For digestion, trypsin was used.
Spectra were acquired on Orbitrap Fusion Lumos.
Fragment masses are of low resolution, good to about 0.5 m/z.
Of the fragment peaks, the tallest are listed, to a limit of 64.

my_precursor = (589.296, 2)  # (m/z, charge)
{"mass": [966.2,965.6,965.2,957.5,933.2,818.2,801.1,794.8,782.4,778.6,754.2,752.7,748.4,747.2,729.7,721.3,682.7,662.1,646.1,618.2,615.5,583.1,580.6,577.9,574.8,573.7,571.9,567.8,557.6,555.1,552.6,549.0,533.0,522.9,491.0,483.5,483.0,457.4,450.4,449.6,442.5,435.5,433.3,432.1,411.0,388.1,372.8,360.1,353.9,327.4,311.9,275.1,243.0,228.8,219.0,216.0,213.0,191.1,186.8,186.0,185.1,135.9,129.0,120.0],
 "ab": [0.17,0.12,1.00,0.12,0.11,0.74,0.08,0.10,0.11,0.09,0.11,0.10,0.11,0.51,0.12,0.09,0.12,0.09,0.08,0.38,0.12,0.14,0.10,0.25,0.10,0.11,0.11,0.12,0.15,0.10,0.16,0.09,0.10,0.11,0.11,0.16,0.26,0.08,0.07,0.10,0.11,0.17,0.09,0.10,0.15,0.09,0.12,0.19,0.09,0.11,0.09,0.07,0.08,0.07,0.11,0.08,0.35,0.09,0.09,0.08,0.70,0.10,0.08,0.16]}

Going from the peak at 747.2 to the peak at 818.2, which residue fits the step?
For a gap of 71.0, the match is alanine (A), with residue mass 71.0.

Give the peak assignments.
120.0 imm. F
185.1 a2
213.0 b2
360.1 b3
432.1 y3
618.2 y5
747.2 y6
748.4 y6 iso1
818.2 y7
965.2 y8

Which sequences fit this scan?
#1 IVFAEGEQER (prob. 99%)

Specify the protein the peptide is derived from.
Malic enzyme (NAD-binding) (maeA, Q0K6Z3), residues 463 to 472.

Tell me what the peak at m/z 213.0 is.
m/z 213.0 represents b2, namely the first 2 residues (IV), charge 1+.